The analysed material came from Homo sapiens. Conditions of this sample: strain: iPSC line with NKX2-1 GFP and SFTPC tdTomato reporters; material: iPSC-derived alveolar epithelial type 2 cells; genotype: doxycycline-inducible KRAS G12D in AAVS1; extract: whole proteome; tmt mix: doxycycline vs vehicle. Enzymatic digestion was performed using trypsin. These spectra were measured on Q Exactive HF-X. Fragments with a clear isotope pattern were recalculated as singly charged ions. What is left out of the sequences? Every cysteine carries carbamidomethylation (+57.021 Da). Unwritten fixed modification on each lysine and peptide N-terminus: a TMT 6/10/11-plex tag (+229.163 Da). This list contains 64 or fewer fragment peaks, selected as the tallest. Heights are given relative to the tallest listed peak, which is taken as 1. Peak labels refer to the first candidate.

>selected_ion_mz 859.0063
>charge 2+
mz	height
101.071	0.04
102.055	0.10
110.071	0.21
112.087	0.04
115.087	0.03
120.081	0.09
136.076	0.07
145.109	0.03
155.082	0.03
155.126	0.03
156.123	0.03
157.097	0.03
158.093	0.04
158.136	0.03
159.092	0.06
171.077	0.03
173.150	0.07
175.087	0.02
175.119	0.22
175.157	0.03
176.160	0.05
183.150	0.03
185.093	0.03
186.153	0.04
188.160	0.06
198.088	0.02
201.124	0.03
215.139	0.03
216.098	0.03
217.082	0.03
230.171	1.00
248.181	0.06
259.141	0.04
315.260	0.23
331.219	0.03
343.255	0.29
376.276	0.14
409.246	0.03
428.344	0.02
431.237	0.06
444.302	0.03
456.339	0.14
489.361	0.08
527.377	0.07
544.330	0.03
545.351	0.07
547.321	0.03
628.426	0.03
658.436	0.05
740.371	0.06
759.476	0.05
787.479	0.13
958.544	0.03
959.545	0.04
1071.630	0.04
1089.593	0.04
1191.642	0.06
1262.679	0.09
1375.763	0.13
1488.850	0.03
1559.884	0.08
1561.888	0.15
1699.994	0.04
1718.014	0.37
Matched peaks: 102.055 = immonium E | 112.087 = immonium R-NH3 | 158.093 = y1-NH3+ | 175.119 = y1+ | 230.171 = whole tag | 259.141 = y2-NH3+ | 315.260 = a1+ | 343.255 = b1+ | 428.344 = a2+ | 456.339 = b2+ | 527.377 = b3+ | 547.321 = y5+ | 628.426 = b4+ | 759.476 = y7+ | 958.544 = b7+ | 959.545 = b7+ 13C | 1071.630 = b8+ | 1089.593 = y10+
Sequences that fit:
#1 ILATNSELVGTLTR 99%
Molecular formula: C72[13C]4H134N19[15N]O24; Calculated mass: 1715.9984 Da; Explained intensity: 46%; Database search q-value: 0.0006; From protein: Transcription initiation factor TFIID subunit 4 (TAF4, O00268); Residues: 852-865; Order not shown by the fragments: N5-E7, G10-T13